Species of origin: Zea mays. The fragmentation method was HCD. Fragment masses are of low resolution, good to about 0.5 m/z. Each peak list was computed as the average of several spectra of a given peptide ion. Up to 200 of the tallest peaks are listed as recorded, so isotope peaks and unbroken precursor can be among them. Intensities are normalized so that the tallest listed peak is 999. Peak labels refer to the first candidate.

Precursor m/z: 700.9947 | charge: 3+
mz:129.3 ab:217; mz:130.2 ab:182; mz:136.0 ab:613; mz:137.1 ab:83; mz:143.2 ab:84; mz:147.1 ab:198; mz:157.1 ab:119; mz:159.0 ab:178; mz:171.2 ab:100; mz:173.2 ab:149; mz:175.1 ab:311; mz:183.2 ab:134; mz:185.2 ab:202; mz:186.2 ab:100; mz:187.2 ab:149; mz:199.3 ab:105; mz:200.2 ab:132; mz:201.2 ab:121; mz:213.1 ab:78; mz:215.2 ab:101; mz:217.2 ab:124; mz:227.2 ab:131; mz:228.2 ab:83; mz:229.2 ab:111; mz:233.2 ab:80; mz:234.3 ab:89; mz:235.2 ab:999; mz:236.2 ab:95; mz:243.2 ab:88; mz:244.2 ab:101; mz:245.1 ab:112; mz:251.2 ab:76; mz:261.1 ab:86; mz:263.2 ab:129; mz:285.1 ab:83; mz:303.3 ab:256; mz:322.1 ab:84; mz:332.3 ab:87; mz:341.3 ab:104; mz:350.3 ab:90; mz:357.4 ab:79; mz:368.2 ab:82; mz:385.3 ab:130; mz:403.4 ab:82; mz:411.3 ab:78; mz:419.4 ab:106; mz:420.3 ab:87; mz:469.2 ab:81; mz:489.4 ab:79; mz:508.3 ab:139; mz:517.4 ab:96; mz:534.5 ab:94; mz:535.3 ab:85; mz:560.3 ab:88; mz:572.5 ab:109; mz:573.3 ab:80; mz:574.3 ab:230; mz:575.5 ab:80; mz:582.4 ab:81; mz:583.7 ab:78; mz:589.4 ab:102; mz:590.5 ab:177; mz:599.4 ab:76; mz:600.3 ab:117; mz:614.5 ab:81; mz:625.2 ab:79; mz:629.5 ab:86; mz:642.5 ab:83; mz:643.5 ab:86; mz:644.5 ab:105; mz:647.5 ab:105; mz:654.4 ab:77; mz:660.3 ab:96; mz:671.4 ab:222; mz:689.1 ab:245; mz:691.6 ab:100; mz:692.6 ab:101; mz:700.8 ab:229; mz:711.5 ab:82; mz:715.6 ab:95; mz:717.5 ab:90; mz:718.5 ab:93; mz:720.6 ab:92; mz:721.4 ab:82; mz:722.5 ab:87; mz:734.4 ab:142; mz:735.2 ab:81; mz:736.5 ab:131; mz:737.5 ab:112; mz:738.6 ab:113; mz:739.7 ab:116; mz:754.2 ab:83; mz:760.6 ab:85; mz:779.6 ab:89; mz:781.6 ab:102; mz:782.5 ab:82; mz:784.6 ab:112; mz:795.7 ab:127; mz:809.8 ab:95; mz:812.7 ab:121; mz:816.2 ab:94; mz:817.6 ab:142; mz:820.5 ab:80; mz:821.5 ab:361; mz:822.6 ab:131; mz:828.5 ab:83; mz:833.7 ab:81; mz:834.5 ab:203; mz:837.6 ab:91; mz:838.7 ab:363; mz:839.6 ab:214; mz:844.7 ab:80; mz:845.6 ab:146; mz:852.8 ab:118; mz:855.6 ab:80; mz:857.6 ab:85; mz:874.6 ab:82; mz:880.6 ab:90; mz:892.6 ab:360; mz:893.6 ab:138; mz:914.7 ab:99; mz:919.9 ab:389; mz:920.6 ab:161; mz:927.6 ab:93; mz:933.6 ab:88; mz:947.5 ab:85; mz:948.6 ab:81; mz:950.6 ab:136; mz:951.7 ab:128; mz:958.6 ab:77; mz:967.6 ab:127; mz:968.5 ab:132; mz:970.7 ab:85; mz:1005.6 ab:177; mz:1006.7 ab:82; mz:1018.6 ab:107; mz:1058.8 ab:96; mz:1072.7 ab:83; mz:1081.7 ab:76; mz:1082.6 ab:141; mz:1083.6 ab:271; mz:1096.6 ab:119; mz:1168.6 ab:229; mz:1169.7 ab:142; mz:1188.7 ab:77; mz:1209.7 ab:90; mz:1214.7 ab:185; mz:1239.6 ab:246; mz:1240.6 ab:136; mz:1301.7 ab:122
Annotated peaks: 147.1 y1 +K, 303.3 y3 +GV, 517.4 y5 +VD, 574.3 y6 +G, 734.4 y7 +C[+57.0215], 821.5 y8 +S, 411.3 y8^2+, 892.6 y9 +A, 1005.6 y10 +L, 1168.6 y11 +Y, 1239.6 y12 +A, 689.1 y13^2+ +H, 838.7 y16^2+ +GEL, 919.9 y17^2+ +Y, 263.2 b2 +DF, 1209.7 b10, 229.2 y2-NH3, 245.1 b2-H2O, 235.2 a2, 136.0 immonium Y, 575.5 y6 isotope, 735.2 y7 isotope, 822.6 y8 isotope, 893.6 y9 isotope, 1006.7 y10 isotope, 1169.7 y11 isotope, 1240.6 y12 isotope
Peptide call: DFYGELHAYLASC[+57.0215]GVDGVK
Certainty: near certain, 99%
Molecular formula: C94H137N23O30S
Calculated mass: 2099.9622 Da
Share of listed intensity explained: 31%
Bonds covered: 13 of 18
Order not fixed by the main ion series: D1-F2, G4-L6, V15-D16, G17-V18